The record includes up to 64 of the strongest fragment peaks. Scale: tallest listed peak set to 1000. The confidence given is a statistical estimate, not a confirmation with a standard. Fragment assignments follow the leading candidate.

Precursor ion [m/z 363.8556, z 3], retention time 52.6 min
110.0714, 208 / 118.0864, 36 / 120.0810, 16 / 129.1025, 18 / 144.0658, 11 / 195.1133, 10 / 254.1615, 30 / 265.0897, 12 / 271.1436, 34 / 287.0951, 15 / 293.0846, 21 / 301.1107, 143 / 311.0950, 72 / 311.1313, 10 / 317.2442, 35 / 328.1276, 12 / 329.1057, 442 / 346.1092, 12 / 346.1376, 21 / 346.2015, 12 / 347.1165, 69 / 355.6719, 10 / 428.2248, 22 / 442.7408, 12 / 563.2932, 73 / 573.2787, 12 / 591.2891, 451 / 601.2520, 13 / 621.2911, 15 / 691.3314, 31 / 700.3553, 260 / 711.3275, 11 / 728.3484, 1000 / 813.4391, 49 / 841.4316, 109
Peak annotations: b6 at 728.3484; b5 at 591.2891; a6 at 700.3553; immonium H at 110.0714; b7 at 841.4316; a5 at 563.2932; a7 at 813.4391; y1 at 118.0864; b2 at 254.1615; b4 at 428.2248; b5-H2O at 573.2787; b6-NH3 at 711.3275; b6-H2O^2+ at 355.6719
Candidate: RPSSYHIMV
Est. probability: 99%
Other possibilities: n/a
PTMs: none; Molecular formula: C48H76N14O13S; Error: +1.2 ppm; Share of listed intensity explained: 69%; Backbone bonds with an ion: 6 of 8; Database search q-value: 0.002; From protein: Mucin-2 (MUC2, Q02817); Position in protein: 486-494; Species: Homo sapiens; Residues the ladder does not order: R1-P2

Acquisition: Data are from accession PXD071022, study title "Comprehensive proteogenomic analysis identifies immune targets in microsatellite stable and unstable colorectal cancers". The analysed material came from Homo sapiens. Sample conditions: material: primary tumor tissue (large intestine); clinical group: mucinous adenocarcinoma; extract: HLA class I peptides (W6/32 immunoprecipitation). The spectra come from peptides that were not subjected to protease digestion. Instrument | Orbitrap Ascend.